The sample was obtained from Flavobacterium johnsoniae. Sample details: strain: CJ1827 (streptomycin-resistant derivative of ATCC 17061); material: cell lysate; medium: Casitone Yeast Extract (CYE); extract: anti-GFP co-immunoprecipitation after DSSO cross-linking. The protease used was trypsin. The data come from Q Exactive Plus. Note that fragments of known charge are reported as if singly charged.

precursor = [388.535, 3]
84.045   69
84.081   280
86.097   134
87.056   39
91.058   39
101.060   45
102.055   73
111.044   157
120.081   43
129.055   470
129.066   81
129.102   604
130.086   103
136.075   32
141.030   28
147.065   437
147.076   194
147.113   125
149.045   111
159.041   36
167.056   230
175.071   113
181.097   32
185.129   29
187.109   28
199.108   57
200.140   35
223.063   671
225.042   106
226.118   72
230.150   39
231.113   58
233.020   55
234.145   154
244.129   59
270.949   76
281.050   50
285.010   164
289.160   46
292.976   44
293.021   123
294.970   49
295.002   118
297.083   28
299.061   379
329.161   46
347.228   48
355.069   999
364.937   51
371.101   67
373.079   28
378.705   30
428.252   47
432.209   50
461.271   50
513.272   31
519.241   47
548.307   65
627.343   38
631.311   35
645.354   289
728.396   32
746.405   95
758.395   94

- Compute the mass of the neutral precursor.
  1162.583 Da, obtained as 3 × (m/z − 1.00728).

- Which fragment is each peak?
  {"129.102": "y1-H2O+", "645.354": "y6+", "84.081": "imm(K-NH3)", "147.076": "a2+", "234.145": "y2+", "86.097": "imm(L/I)", "147.113": "y1+", "175.071": "b2+", "130.086": "y1-NH3+", "746.405": "y7+", "548.307": "y5+", "461.271": "y4+", "347.228": "y3+", "519.241": "b5+", "87.056": "imm(N)", "627.343": "y6-H2O+", "728.396": "y7-H2O+"}

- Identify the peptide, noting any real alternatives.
  #1 SSDKTPSNISK, 99%

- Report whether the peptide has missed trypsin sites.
  Uncut after K4; total 1.